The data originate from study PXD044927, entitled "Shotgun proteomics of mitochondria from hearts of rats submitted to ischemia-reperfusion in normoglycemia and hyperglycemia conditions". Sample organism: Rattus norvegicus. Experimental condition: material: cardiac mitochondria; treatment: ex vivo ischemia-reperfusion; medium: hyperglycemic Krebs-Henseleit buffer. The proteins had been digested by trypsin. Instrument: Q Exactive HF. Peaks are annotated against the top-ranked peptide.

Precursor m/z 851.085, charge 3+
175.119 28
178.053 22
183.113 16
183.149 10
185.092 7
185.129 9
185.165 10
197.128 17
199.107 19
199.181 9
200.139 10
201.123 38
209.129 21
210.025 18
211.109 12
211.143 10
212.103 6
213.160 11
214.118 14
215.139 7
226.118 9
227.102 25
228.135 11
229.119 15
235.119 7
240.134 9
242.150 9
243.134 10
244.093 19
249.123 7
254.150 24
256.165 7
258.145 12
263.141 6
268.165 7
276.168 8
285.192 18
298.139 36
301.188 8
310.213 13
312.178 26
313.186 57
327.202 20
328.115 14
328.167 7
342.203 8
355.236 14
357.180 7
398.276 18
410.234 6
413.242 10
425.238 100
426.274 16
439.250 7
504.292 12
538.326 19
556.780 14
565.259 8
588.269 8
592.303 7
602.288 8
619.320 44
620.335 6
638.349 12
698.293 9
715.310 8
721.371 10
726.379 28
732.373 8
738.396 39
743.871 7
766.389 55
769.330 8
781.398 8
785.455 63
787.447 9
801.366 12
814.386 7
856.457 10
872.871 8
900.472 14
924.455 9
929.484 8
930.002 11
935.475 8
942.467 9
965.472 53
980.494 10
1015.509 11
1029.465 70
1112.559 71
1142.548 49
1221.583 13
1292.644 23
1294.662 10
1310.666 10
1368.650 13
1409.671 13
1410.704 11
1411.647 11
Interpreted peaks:
175.119  y1 +R
276.168  y2 +T
785.455  y7
900.472  y8 +D
1015.509  y9 +D
1112.559  y10 +P
556.780  y10 2+
592.303  y11 2+ +A
1409.671  y13 +PE
801.366  b6
1029.465  b8 +LD
1142.548  b9 +L
1368.650  b11 +PE
1221.583  b10-H2O
268.165  int. PAV
298.139  int. PEA
328.115  int. PDD
342.203  int. LDL
413.242  int. AVLE
Rank 1: SRSELC[Nethylmaleimide]LDLPEAPDDPAVLETR, probability 0.90
Molecular formula: C108H175N29O40S
Neutral mass: 2550.233 Da
Stretches of unproven order: S1-C6, L7-D8, P10-E11, P16-E20